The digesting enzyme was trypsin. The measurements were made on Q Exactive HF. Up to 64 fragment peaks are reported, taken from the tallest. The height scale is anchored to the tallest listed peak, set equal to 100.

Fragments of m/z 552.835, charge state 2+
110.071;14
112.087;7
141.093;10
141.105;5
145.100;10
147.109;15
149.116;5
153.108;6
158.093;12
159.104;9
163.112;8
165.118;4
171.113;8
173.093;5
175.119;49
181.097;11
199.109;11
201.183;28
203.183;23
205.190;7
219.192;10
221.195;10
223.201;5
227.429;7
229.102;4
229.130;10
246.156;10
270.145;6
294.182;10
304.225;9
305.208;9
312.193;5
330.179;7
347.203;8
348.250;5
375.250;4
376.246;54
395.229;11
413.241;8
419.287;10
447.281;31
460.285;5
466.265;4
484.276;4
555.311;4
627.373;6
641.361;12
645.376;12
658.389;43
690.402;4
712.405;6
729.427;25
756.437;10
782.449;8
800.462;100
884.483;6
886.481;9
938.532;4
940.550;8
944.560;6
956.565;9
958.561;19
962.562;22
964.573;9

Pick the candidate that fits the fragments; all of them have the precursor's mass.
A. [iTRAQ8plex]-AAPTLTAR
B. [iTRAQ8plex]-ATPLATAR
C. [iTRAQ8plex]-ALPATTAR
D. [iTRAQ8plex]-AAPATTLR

[iTRAQ8plex]-AAPTLTAR, labeled A. For the b and y ions, the match counts are 9 for A, 5 for B, 5 for C and 5 for D.

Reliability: 99%
Ions assigned: 376.25 b1, 175.12 y1, 658.39 y6, 447.28 b2, 729.43 y7, 158.09 y1-NH3, 645.38 b4, 641.36 y6-NH3, 419.29 a2, 229.13 y2-NH3, 294.18 int. PTL-H2O, 246.16 y2, 347.20 y3, 413.24 int. PTLT, 112.09 imm R-NH3, 330.18 y3-NH3, 712.41 y7-NH3, 627.37 b4-H2O, 270.15 int. APT, 460.29 y4, 348.25 a1, 312.19 int. PTL, 484.28 int. PTLTA